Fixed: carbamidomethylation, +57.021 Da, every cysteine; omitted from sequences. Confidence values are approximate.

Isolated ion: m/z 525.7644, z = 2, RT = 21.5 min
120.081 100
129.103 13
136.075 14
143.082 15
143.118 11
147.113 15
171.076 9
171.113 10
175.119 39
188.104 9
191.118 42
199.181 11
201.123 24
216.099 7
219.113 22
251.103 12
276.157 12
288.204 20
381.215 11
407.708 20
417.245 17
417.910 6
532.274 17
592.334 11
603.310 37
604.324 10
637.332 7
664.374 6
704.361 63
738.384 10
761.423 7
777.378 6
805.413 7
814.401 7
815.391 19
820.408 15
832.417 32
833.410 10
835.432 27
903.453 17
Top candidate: FAQTADEIR - very high, 99%
Precursor error: +0.1 ppm
Protein: Putative transposase InsL for insertion sequence element IS186A (insL1, P0CF91)
Residues: 159-167
Neutral mass: 1049.514 Da
Order taken from the database: none
Ions assigned: 120.081 = immonium F, 175.119 = y1, 191.118 = a2, 219.113 = b2, 288.204 = y2, 407.708 = y7-H2O++, 417.245 = y3, 532.274 = y4, 603.310 = y5, 704.361 = y6, 814.401 = y7-H2O, 815.391 = y7-NH3, 832.417 = y7, 903.453 = y8

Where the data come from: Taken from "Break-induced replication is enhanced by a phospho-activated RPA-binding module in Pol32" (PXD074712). The study covers Escherichia coli and Saccharomyces cerevisiae. Sample details: material: recombinant Trx-Pol32 RBM (aa 248-264) fusion protein expressed in E. coli; treatment: in vitro kinase reaction with TAP-tagged Cdc7. Peptides were generated by digestion with trypsin. Peptides were fragmented with HCD and the spectra were recorded on Orbitrap Exploris 480.